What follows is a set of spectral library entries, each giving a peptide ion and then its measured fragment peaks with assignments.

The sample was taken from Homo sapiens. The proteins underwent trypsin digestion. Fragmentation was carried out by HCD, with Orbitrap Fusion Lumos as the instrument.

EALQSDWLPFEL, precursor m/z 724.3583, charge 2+
129.102[14%]
132.102[14%] = y1
133.086[21%]
136.076[17%]
143.118[10%]
145.097[10%]
147.113[10%]
159.091[9%] = immonium W
171.113[10%]
175.086[8%]
175.119[9%]
178.242[78%]
183.149[13%]
197.128[16%]
201.087[11%] = b2
201.123[13%]
211.144[8%]
217.133[53%]
229.118[23%]
242.149[12%]
243.134[73%] = y2-H2O
245.128[67%]
249.123[9%]
260.196[8%]
261.144[11%] = y2
277.118[32%]
286.139[8%]
296.160[10%] = b3-H2O
314.171[9%] = b3
328.187[20%]
331.125[9%] = int QSD
374.171[91%] = int PFE
389.146[9%] = int SDW
399.223[17%]
408.212[12%] = y3
424.219[10%] = b4-H2O
447.032[9%]
487.254[16%] = y4-H2O
502.229[8%] = int SDWL
505.265[100%] = y4
545.365[8%]
551.344[12%]
557.597[8%]
558.099[8%]
582.365[9%]
618.350[13%] = y5
626.276[9%] = b6-H2O
644.289[8%] = b6
676.405[15%]
681.676[19%]
702.308[15%]
702.694[15%]
702.942[32%]
719.703[20%]
719.951[10%]
812.356[19%] = b7-H2O
830.366[26%] = b7
832.496[10%]
833.498[11%]
889.516[37%]
925.440[18%] = b8-H2O
943.451[38%] = b8
960.552[13%]
1062.604[11%]
Confidence: 99%

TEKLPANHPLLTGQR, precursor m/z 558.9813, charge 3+
147.113[4%]
169.133[3%]
175.119[7%] = y1
178.240[10%]
178.245[4%]
183.149[7%] = int LP-CO
185.092[3%]
203.102[19%] = a2
211.144[4%] = int LP
216.134[5%]
231.097[12%] = b2
240.134[5%]
272.171[4%]
283.140[5%] = int PAN
359.192[7%] = b3
392.204[8%]
392.737[19%] = y7(2+)
420.198[10%] = int PANH
432.240[6%]
439.229[7%]
446.237[7%] = b8(2+)
454.265[8%] = b4-H2O
461.246[10%] = y4
461.266[4%] = y8(2+)
472.276[25%] = b4
482.618[5%]
505.284[9%]
505.534[8%]
518.288[7%] = y9(2+)
533.282[3%]
538.298[8%]
550.787[9%]
553.259[4%]
553.307[6%] = precursor-NH3(3+)
574.330[18%] = y5
593.821[7%] = y11-NH3(2+)
602.332[100%] = y11(2+)
641.025[10%]
650.363[3%] = y12-NH3(2+)
658.874[26%] = y12(2+)
661.377[4%]
666.356[5%]
667.370[3%]
673.375[24%]
683.851[4%]
687.413[10%] = y6
697.296[5%]
714.409[4%] = y13-NH3(2+)
722.921[22%] = y13(2+)
723.423[23%] = y13(2+) M+1
731.859[3%]
746.378[3%]
754.408[3%] = b7
768.333[5%]
784.466[67%] = y7
789.439[3%]
794.414[3%]
817.491[4%]
847.426[6%]
862.973[5%]
891.467[6%] = b8
921.525[6%] = y8
946.493[4%]
1203.656[4%] = y11
Confidence: 99%